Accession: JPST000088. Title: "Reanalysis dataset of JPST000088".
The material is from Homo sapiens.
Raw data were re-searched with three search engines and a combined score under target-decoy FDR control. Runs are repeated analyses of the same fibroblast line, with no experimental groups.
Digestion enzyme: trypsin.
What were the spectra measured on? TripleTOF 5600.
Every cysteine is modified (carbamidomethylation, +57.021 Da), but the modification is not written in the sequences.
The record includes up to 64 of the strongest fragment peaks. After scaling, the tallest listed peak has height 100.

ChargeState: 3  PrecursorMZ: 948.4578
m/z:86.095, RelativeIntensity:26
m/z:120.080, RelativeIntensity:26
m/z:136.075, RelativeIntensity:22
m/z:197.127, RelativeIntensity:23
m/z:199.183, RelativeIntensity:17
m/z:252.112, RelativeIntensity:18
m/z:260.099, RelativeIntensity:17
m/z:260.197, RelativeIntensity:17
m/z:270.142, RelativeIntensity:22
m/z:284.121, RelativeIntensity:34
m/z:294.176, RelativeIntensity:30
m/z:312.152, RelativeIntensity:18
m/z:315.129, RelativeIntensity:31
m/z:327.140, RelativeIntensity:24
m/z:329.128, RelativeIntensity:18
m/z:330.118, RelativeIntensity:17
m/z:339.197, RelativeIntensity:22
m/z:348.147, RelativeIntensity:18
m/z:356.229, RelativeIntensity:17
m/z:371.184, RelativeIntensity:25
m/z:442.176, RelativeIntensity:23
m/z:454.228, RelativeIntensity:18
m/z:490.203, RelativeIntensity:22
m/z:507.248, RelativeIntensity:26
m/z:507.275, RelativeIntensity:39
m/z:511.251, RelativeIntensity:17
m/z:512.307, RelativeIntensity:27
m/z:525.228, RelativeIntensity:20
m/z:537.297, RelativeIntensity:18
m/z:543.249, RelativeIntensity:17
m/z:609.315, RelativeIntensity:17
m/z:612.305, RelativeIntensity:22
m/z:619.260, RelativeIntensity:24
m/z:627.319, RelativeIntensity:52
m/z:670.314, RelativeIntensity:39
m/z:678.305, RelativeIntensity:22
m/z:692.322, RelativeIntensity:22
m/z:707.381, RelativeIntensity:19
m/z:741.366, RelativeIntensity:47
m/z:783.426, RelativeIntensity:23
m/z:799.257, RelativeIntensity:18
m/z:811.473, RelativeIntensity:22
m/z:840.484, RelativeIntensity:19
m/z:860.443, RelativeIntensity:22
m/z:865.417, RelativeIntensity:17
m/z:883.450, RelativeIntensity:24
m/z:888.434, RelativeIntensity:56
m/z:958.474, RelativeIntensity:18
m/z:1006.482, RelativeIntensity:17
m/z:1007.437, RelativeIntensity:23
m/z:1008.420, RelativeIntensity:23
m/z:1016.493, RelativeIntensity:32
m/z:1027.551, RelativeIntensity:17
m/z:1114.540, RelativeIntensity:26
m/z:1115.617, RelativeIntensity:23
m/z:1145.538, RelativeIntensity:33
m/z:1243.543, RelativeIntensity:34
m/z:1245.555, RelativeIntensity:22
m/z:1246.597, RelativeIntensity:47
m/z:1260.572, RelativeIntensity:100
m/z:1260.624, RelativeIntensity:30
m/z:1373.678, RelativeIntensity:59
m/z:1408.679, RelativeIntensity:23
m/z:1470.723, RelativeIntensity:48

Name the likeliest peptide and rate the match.
RNLQDNFQEDPIQMSMIIYSCLK - 99%

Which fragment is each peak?
y2 +LK = 260.197, y5 +YSC = 670.314, y8 +MII = 1027.551, y11 +QMS = 1373.678, b5 = 627.319, b6 +N = 741.366, b6++ = 371.184, b7 +F = 888.434, b8 +Q = 1016.493, b9 +E = 1145.538, b10 +D = 1260.572, b12 +PI = 1470.723, b14++ +QM = 865.417, b5-H2O = 609.315, b10-NH3 = 1243.543, a7 = 860.443, int. DPIQ = 454.228, imm. L/I = 86.095, imm. F = 120.080, imm. Y = 136.075